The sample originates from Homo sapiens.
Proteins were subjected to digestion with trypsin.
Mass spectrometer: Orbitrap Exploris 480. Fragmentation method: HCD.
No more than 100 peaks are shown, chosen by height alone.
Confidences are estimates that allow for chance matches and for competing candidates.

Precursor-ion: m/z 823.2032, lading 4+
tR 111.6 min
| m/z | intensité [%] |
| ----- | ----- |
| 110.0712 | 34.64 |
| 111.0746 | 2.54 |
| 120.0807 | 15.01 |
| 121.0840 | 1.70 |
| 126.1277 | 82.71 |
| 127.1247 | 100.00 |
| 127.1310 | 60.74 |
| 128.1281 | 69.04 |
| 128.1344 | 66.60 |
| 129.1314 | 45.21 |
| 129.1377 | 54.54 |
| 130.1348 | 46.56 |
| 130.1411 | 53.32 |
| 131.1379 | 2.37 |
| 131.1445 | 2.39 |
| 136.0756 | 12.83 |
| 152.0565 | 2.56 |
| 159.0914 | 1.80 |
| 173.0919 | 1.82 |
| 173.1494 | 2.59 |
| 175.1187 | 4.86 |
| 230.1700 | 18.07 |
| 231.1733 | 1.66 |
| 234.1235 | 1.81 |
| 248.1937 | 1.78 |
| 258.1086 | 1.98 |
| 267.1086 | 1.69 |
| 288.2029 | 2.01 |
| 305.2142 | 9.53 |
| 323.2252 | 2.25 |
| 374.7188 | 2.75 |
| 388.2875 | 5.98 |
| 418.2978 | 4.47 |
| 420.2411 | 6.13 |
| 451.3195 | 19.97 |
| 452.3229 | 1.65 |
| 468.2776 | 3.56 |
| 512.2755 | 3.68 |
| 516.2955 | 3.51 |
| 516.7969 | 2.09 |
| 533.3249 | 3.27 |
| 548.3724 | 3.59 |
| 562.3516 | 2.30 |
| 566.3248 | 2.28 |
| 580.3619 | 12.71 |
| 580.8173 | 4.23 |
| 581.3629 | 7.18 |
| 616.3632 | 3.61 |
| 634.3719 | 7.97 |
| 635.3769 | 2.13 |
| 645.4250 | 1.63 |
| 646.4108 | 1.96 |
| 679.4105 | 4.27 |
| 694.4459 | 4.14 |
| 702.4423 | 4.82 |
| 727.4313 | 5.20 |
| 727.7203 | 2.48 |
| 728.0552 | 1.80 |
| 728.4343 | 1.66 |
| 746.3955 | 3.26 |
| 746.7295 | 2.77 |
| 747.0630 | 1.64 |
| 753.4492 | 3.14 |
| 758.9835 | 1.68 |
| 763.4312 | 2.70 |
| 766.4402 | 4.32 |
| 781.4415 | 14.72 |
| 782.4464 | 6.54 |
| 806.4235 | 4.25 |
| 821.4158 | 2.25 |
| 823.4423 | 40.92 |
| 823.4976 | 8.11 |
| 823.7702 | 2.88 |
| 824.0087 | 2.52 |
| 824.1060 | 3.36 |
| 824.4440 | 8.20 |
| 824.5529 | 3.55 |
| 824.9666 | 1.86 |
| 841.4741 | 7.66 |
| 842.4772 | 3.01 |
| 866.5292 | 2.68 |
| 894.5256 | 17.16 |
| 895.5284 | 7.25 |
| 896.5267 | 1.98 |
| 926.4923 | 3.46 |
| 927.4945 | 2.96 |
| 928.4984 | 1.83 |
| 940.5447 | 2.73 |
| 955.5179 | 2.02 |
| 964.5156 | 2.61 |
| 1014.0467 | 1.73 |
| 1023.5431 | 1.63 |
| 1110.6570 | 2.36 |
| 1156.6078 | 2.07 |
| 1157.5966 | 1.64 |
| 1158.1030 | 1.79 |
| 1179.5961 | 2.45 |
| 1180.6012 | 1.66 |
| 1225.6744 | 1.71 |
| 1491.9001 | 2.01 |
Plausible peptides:
#1 (tmtpro)-DLTFLHEGNDSK(tmtpro)VDGLVNFEK(tmtpro) [99%]
Modified residues: a TMTpro tag on the N-terminus, a TMTpro tag on K12 and a TMTpro tag on K21; Mass error: +0.8 ppm; Bond coverage: 15 of 20; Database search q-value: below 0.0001; Protein: Rap guanine nucleotide exchange factor 2 (RAPGEF2, Q9Y4G8); Location: 876-896; Protein's organism: Homo sapiens
Explained peaks: 127.1247 = reporter ion, 126.1277 = reporter ion, 128.1281 = reporter ion, 128.1344 = reporter ion, 127.1310 = reporter ion, 129.1377 = reporter ion, 130.1411 = reporter ion, 130.1348 = reporter ion, 129.1314 = reporter ion, 110.0712 = imm. H, 451.3195 = y_1, 894.5256 = b_5, 120.0807 = imm. F, 781.4415 = b_4, 580.3619 = y_2, 305.2142 = cleaved tag, 634.3719 = b_3, 841.4741 = y_4, 895.5284 = b_5 isotope, 581.3629 = y_2 isotope, 782.4464 = b_4 isotope, 420.2411 = b_1, 727.4313 = y_3, 580.8173 = b_7++, 616.3632 = b_3-H2O, 516.2955 = b_6++, 533.3249 = b_2, 746.3955 = b_15+++, 753.4492 = a_4, 842.4772 = y_4 isotope, 746.7295 = b_15+++ isotope, 940.5447 = y_5, 763.4312 = b_4-H2O, 866.5292 = a_5, 111.0746 = imm. H isotope, 131.1445 = reporter ion, 131.1379 = reporter ion, 1110.6570 = y_7, 562.3516 = y_2-H2O, 635.3769 = b_3 isotope, 516.7969 = b_6++ isotope, 896.5267 = b_5 2nd isotope, 1225.6744 = y_8, 121.0840 = imm. F isotope, 267.1086 = HE internal, 728.4343 = y_3 isotope, 452.3229 = y_1 isotope, 747.0630 = b_15+++ 2nd isotope